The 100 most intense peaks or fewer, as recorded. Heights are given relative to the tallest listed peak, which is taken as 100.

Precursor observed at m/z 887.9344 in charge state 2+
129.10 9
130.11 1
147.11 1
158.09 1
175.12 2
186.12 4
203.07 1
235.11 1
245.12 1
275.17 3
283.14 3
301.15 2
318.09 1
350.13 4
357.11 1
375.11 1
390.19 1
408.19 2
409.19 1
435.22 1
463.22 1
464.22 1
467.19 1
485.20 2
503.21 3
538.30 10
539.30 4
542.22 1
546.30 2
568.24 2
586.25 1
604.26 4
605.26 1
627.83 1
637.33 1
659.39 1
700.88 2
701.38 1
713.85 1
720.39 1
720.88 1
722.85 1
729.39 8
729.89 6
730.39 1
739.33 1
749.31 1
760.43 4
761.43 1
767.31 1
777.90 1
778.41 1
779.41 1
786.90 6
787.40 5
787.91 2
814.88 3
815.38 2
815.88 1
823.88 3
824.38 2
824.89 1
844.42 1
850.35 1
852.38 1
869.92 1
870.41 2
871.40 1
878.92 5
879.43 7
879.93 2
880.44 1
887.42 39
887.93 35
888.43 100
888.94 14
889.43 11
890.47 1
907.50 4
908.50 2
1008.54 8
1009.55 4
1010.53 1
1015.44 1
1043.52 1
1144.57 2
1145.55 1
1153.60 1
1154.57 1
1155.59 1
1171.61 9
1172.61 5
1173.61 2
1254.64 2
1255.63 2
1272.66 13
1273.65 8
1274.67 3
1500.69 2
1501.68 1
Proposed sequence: SDDGKTYTFTIRDGAK
Posterior probability: 99%
Modified residues: none
Molecular formula: C76H119N21O28
From protein: Oligopeptide ABC transporter (Binding lipoprotein) (BATR1942_03350, A0ABM5LUU7)
Location: 94-109
Organism: Bacillus atrophaeus
Precursor neutral mass: 1773.854 Da
Residues the ladder does not order: G14-A15
Marked peaks: 147.11 y1 +K, 275.17 y3 +GA, 390.19 y4 +D, 546.30 y5 +R, 659.39 y6 +I, 760.43 y7 +T, 907.50 y8 +F, 1008.54 y9 +T, 1171.61 y10 +Y, 1272.66 y11 +T, 700.88 y12^2+ +K, 729.39 y13^2+ +G, 786.90 y14^2+ +D, 844.42 y15^2+ +D, 203.07 b2 +SD, 318.09 b3 +D, 375.11 b4 +G, 503.21 b5 +K, 604.26 b6 +T, 1015.44 b9 +YTF, 1500.69 b13, 814.88 b15^2+ +GA, 129.10 y1-H2O, 890.47 y8-NH3, 1153.60 y10-H2O, 1254.64 y11-H2O, 627.83 y11-H2O^2+, 720.39 y13-H2O^2+, 720.88 y13-NH3^2+, 777.90 y14-H2O^2+, 357.11 b4-H2O, 485.20 b5-H2O, 586.25 b6-H2O, 749.31 b7-H2O, 850.35 b8-H2O, 878.92 precursor-H2O^2+, 879.43 precursor-NH3^2+, 887.93 precursor^2+, 186.12 GK internal, 301.15 DGK internal, 130.11 y1-H2O isotope, 605.26 b6 isotope, 701.38 y12^2+ isotope, 729.89 y13^2+ isotope, 730.39 y13^2+ 2nd isotope, 761.43 y7 isotope, 787.40 y14^2+ isotope, 787.91 y14^2+ 2nd isotope, 815.38 b15^2+ isotope, 815.88 b15^2+ 2nd isotope, 879.93 precursor-NH3^2+ isotope, 908.50 y8 isotope, 1009.55 y9 isotope, 1172.61 y10 isotope, 1173.61 y10 2nd isotope, 1255.63 y11-H2O isotope, 1273.65 y11 isotope, 1274.67 y11 2nd isotope

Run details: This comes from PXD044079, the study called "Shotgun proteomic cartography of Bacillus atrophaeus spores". The sample under study is from Bacillus atrophaeus ATCC 9372. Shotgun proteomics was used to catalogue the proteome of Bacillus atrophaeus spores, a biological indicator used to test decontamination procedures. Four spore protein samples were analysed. Conditions of this sample: strain: ATCC 9372; material: spores; extract: SDS-PAGE single band, trypsin digest. The protein sample was treated with trypsin for digestion. Measurements were performed with Q Exactive HF as the instrument.